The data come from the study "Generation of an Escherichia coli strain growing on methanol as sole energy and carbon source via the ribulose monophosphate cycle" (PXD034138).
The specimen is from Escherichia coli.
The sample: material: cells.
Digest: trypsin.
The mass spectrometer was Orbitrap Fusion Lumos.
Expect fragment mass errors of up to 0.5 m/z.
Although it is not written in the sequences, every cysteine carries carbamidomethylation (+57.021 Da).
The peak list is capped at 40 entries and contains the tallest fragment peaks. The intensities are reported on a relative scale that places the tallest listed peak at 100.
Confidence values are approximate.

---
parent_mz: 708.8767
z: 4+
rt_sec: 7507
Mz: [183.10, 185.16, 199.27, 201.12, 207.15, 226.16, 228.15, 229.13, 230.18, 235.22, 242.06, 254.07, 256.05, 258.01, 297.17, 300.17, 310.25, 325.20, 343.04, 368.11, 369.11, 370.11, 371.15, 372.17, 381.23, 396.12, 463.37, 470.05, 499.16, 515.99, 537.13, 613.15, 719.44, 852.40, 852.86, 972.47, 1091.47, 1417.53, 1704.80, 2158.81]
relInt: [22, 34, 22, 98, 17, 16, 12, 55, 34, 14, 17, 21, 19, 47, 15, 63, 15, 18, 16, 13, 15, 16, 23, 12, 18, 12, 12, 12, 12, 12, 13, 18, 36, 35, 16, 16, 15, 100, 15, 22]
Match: DLALAYSPGVAAPCLEIEKDPLKAYK, high, 90%
Modifications: only the fixed ones
Precursor mass error: -0.1 ppm
Cleavages seen: 8 of 25
Source protein: NADP-dependent malic enzyme (maeB, P76558)
Neutral mass: 2831.478 Da
Peak identities: a2 at 201.12, b4^2 at 207.15, b2 at 229.13, b3 at 300.17, y2 at 310.25, y3 at 381.23, y6 at 719.44, y14^2 at 852.40, y9 at 1091.47